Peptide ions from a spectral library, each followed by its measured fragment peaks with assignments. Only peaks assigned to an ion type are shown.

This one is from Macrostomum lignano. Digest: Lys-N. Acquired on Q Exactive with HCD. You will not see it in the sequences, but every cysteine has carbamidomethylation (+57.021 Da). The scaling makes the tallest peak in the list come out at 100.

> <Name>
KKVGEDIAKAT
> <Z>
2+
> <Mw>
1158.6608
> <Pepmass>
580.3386
#Product m/z	Rel. Int.	Annotation
101.11	17	a1
102.06	8	y1-H2O
120.07	29	y1
173.09	31	y2-H2O
191.10	27	y2
200.14	64	int AK
240.17	14	b2-NH3
257.20	44	b2
302.10	11	int GED
319.20	42	y3
338.26	13	b3-H2O
356.27	29	b3
384.26	8	int IAKA
390.24	19	y4
401.17	15	int VGED
415.18	11	int GEDI
485.29	32	b9²⁺
511.80	34	b10-H2O²⁺
516.29	14	y10²⁺
520.81	72	b10²⁺
542.33	11	b5
571.33	14	prec-H2O²⁺
657.36	27	b6
770.44	32	b7
804.41	20	y8
813.49	9	a8
823.47	9	b8-H2O
824.46	10	b8-NH3
841.48	100	b8
903.48	32	y9
969.57	18	b9
1031.58	15	y10
END
Chance of being right: 99%